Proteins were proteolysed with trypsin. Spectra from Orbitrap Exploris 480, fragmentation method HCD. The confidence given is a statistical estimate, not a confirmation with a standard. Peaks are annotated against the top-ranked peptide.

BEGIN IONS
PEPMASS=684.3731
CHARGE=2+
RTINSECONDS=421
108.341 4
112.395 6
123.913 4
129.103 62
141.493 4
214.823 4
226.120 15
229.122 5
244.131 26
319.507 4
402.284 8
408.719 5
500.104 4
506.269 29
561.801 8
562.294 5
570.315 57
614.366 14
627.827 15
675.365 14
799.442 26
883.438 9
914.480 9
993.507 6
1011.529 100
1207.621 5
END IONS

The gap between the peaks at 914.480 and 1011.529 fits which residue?
The residue matching the gap of 97.049 is proline (P), residue mass 97.053.

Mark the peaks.
402.28  y3
614.37  y5
799.44  y7
914.48  y8
1011.53  y9
506.27  y9++
570.32  y10++
627.83  y11++
229.12  b2
129.10  y1-H2O
993.51  y9-H2O
561.80  y10-NH3++
675.37  prec-H2O++
244.13  int(DK)

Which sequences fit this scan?
IDKPDANPDRVK
Confidence in the match: secure
Not ruled out: none found

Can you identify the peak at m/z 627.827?
The ion y11++ accounts for m/z 627.827: the last 11 residues (DKPDANPDRVK), charge 2+.